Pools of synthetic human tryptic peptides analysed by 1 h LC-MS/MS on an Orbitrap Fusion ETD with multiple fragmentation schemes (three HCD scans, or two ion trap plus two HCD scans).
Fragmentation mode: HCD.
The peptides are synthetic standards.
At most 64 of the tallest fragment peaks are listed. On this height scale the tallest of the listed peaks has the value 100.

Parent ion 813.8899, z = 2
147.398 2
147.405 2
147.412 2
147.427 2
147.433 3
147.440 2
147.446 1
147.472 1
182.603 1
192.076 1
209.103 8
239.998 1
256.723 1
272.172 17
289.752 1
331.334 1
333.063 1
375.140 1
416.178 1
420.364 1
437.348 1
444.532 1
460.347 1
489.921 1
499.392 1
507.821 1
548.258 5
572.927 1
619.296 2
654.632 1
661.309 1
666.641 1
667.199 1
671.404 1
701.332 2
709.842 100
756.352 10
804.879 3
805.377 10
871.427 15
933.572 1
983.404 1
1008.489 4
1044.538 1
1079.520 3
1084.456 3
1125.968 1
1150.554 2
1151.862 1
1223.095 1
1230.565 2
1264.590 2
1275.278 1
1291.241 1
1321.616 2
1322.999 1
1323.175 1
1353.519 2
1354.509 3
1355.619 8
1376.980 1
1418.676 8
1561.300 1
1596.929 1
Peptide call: AHPGNAAHPGSGATEPR
P(correct): 99%
Chemical formula: C67H103N25O23
Precursor error: -0.4 ppm
Matched intensity: 75%
Neutral mass: 1625.765 Da
Annotation: 209.103 b2 | 272.172 y2 | 548.258 b6 | 619.296 b7 | 661.309 y14 2+ | 701.332 y15-NH3 2+ | 709.842 y15 2+ | 756.352 b8 | 804.879 prec-H2O 2+ | 805.377 prec-NH3 2+ | 871.427 y9 | 1008.489 y10 | 1079.520 y11 | 1150.554 y12 | 1264.590 y13 | 1321.616 y14 | 1355.619 b15 | 1418.676 y15